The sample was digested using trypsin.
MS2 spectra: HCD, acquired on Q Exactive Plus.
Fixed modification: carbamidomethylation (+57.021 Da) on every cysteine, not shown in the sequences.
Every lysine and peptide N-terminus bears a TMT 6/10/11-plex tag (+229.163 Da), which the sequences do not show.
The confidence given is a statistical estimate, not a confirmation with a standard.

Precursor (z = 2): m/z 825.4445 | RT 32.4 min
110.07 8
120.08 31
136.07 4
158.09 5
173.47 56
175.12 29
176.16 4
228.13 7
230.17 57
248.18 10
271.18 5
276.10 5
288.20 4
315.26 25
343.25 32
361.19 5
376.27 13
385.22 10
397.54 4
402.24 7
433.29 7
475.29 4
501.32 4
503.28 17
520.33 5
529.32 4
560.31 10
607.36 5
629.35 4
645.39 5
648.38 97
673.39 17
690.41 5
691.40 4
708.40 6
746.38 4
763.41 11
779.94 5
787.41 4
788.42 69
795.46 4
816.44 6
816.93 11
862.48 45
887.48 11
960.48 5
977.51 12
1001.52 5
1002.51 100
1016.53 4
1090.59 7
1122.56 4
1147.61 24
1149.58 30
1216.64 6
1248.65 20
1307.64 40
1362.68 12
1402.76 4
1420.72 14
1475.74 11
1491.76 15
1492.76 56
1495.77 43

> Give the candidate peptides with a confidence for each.
LCGLDVDFVNLR 0.99

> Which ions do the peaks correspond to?
120.08 immonium F, 158.09 y1-NH3, 175.12 y1, 228.13 internal-NL, 230.17 whole tag, 271.18 y2-NH3, 288.20 y2, 315.26 a1, 343.25 b1, 361.19 internal-FVN, 385.22 y3-NH3, 402.24 y3, 475.29 a2, 501.32 y4, 503.28 b2, 560.31 b3, 645.39 a4, 648.38 y5, 673.39 b4, 746.38 y6-NH3, 763.41 y6, 788.42 b5, 816.44 prec-H2O^2, 816.93 prec-NH3^2, 862.48 y7, 887.48 b6, 960.48 y8-NH3, 977.51 y8, 1002.51 b7, 1090.59 y9, 1147.61 y10, 1149.58 b8, 1248.65 b9, 1307.64 y11, 1362.68 b10

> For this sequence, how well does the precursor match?
That is an error of -3.9 ppm, since the calculated m/z is 825.4478.

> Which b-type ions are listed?
b1, b2, b3, b4, b5, b6, b7, b8, b9 and b10.

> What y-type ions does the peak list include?
y1, y2, y3, y4, y5, y6, y7, y8, y9, y10 and y11.

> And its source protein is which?
tRNA nucleotidyltransferase-like protein (CTHT_0033980, G0S630, Chaetomium thermophilum), residues 142 to 153.